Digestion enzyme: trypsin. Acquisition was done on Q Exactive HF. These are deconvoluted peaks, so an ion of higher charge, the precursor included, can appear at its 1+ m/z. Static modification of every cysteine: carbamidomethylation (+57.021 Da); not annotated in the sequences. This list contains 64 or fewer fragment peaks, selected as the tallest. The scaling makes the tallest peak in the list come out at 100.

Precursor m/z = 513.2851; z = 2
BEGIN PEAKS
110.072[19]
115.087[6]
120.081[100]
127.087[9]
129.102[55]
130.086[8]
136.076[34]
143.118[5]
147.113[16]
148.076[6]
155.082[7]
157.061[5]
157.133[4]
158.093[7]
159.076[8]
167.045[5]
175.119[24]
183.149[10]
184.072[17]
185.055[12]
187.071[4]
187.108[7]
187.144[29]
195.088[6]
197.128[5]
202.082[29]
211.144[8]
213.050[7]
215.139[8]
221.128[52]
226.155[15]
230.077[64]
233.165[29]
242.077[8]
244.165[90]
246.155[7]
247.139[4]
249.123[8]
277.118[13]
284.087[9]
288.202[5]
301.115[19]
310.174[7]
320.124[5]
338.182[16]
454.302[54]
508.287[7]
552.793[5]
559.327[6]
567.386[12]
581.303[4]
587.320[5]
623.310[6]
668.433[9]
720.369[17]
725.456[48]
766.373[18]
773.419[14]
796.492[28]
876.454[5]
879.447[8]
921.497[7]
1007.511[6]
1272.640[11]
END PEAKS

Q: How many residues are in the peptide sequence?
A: Peptide length = 10 residues.

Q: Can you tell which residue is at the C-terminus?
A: Lysine, i.e. K.

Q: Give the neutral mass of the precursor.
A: Subtract 1.00728 from the m/z and multiply the result by 2: 1024.556 Da.

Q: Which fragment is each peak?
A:
m/z 147.11: y1
m/z 244.17: y2
m/z 454.30: y4
m/z 567.39: y5
m/z 668.43: y6
m/z 725.46: y7
m/z 796.49: y8
m/z 230.08: b2
m/z 301.12: b3
m/z 129.10: y1-H2O
m/z 130.09: y1-NH3
m/z 226.16: y2-H2O
m/z 213.05: b2-NH3
m/z 284.09: b3-NH3
m/z 202.08: a2

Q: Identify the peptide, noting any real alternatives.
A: NDAGTLPLPK
How sure: almost certain

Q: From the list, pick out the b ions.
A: b2 and b3.

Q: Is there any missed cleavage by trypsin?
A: Missed sites: 0.